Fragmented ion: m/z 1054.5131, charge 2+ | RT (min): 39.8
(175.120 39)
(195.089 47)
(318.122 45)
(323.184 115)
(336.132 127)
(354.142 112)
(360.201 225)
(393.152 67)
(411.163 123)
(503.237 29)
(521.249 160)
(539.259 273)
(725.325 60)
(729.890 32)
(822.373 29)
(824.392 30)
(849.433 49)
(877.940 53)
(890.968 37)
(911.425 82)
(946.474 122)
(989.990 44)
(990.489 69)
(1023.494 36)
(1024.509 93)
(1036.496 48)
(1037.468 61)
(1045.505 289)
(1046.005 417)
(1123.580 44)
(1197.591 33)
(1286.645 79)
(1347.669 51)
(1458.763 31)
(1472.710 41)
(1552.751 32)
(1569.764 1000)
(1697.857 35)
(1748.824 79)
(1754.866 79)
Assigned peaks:
175.120	y1
195.089	internal HG
323.184	internal HGK
336.132	b3-H2O
354.142	b3
360.201	y3
393.152	b4-H2O
411.163	b4
521.249	b5-H2O
539.259	b5
725.325	y6
822.373	b8
824.392	y7
849.433	y15 2+
877.940	y16 2+
911.425	y8
946.474	y17 2+
989.990	y18 2+
990.489	y18 2+ isotope
1024.509	y9
1045.505	p-H2O 2+
1046.005	p-NH3 2+
1123.580	y10
1197.591	b11
1286.645	y11
1472.710	y13
1569.764	y14
1697.857	y15
1748.824	b16
1754.866	y16
Peptide: ESHGKPGEYVLSVYSDGQR
Match confidence: 0.99
Molecular formula: C91H138N26O32; Calculated mass: 2106.9970 Da; Bond coverage: 14 of 18; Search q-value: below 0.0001; Protein: Tyrosine-protein kinase Fer (FER, P16591); Residues whose order the peaks leave open: G7-E8, Y14-D16, G17-Q18

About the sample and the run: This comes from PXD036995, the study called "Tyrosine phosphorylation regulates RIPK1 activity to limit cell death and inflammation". In terms of species, the sample is from Homo sapiens. Conditions of this sample: strain: HEK293T; material: cells; genotype: overexpression of Flag-tagged human RIPK1; treatment: anti-Flag pull-down of Flag-RIPK1; extract: anti-Flag immunoprecipitate, in-gel tryptic digest. Digest: trypsin. For these measurements the instrument was Orbitrap Fusion and fragmentation was done by HCD.